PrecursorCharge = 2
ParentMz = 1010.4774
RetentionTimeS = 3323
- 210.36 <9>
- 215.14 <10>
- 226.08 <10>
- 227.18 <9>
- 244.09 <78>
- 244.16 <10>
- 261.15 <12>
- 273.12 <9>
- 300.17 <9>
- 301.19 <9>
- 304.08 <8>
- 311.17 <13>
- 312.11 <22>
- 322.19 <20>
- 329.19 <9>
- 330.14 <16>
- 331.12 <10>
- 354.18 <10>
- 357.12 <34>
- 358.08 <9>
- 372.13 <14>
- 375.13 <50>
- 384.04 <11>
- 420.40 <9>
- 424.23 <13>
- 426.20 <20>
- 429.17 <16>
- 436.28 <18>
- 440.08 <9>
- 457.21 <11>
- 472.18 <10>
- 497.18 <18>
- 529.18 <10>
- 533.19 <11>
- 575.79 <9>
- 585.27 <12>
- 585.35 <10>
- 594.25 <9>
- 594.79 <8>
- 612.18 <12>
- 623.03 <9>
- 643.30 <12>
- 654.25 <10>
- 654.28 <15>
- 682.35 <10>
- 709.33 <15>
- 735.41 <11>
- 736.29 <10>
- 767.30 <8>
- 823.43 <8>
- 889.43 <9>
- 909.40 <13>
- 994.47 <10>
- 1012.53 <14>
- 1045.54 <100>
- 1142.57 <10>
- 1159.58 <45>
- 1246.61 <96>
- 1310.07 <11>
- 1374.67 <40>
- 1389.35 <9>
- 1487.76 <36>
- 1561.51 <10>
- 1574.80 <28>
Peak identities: 226.08 (b2-H2O); 244.09 (b2); 322.19 (y2); 330.14 (int(QSN)); 357.12 (b3-H2O); 375.13 (b3); 533.19 (b5); 823.43 (y14^2); 1045.54 (y8); 1142.57 (y9-NH3); 1159.58 (y9); 1246.61 (y10); 1374.67 (y11); 1487.76 (y12); 1574.80 (y13)
Leading candidate: ENMASLQSNPQQQELFR - 0.99
Chemical formula: C84H134N26O30S
Theoretical neutral mass: 2018.9480 Da
Matched intensity: 51%
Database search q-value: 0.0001
Measured neutral mass: 2018.940 Da

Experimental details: Taxon: Rattus norvegicus. Sample details: strain: Sprague-Dawley; material: liver tissue. The proteins had been digested by trypsin. The mass spectrometer was impact II.